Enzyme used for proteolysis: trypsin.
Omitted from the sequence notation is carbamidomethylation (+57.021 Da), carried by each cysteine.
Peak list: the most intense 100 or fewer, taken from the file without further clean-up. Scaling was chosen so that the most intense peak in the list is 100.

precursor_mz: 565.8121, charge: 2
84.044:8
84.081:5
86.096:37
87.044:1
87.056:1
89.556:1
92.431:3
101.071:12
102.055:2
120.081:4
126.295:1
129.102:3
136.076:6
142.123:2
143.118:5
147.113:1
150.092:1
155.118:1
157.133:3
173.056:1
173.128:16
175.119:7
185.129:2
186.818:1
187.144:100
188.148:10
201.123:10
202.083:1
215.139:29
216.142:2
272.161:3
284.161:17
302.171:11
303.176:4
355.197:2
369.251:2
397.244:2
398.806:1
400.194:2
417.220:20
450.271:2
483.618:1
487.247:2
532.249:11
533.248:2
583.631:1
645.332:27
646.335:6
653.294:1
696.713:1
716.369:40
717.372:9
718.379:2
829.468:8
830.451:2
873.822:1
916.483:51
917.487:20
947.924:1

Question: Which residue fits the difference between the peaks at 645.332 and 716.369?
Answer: A residue mass of 71.037, that of alanine (A), matches the observed gap of 71.037.

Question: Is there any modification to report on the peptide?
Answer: No, there is none to report.

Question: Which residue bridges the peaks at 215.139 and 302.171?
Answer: The spacing of 87.032 matches serine (S), whose residue mass is 87.032.

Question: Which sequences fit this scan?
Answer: TLSLALDNQR
P(correct): 99%

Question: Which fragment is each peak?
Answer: 84.044: imm Q-NH3 | 86.096: imm L/I | 87.056: imm N | 101.071: imm Q | 157.133: int(LA-CO) | 173.128: int(LS-CO) | 175.119: y1 | 185.129: int(LA) | 187.144: a2 | 188.148: a2+i | 201.123: int(LS) | 215.139: b2 | 216.142: b2+i | 272.161: int(SLA) | 284.161: b3-H2O | 302.171: b3 | 303.176: b3+i | 397.244: b4-H2O | 400.194: y3-NH3 | 417.220: y3 | 532.249: y4 | 533.248: y4+i | 645.332: y5 | 646.335: y5+i | 716.369: y6 | 717.372: y6+i | 718.379: y6+2i | 916.483: y8 | 917.487: y8+i

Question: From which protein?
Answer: DNA polymerase III subunit gamma/tau (dnaX, A0AB36S1S1, Helicobacter pylori), residues 25 to 34; it is shared, with other genes numbering 2.